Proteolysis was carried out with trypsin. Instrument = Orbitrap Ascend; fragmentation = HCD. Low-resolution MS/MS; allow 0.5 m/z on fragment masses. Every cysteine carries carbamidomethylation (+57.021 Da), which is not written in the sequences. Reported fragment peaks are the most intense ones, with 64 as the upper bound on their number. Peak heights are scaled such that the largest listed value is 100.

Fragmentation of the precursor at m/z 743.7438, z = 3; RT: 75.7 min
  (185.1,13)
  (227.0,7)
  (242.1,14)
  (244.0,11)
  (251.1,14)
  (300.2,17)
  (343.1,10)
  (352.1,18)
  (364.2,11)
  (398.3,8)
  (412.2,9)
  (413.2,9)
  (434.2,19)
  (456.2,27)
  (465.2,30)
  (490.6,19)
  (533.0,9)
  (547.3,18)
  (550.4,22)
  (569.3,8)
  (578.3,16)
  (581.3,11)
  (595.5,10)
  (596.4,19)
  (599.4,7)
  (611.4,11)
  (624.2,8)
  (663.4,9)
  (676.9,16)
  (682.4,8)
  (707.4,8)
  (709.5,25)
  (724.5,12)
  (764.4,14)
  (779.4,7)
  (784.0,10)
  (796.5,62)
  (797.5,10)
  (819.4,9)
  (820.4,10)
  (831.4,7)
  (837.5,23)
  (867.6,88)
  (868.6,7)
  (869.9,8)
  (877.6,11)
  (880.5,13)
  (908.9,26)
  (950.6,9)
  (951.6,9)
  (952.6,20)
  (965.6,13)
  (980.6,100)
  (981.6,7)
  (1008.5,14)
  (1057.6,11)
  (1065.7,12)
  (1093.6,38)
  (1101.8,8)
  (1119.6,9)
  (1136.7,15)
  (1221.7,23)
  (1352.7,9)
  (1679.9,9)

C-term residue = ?
Proline, symbol P.

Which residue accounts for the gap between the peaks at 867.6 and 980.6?
The interval measures 113.0 and matches leucine or isoleucine (L/I), residue mass 113.1.

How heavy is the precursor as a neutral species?
Applying (m/z − 1.00728) × 3 yields 2228.210 Da.

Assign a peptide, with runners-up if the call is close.
RWLPAGDALLQMITIHLPSP (0.99)

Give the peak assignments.
- y3, 300.2
- y5, 550.4
- y6, 663.4
- y7, 764.4
- y8, 877.6
- y9, 1008.5
- y10, 1136.7
- b2, 343.1
- b3, 456.2
- b5, 624.2
- b7, 796.5
- b8, 867.6
- b8^2, 434.2
- b9, 980.6
- b10, 1093.6
- b10^2, 547.3
- b11, 1221.7
- b11^2, 611.4
- b12, 1352.7
- b12^2, 676.9
- b14^2, 784.0
- b15, 1679.9
- b16^2, 908.9
- b17^2, 965.6
- b19^2, 1057.6
- y2-H2O, 185.1
- y10-NH3, 1119.6
- b7-NH3, 779.4
- b13-H2O^2, 724.5
- b15-H2O^2, 831.4
- b7 iso1, 797.5
- b8 iso1, 868.6
- b9 iso1, 981.6

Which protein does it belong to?
Elongation factor 2 (EEF2, P13639), residues 342 to 361.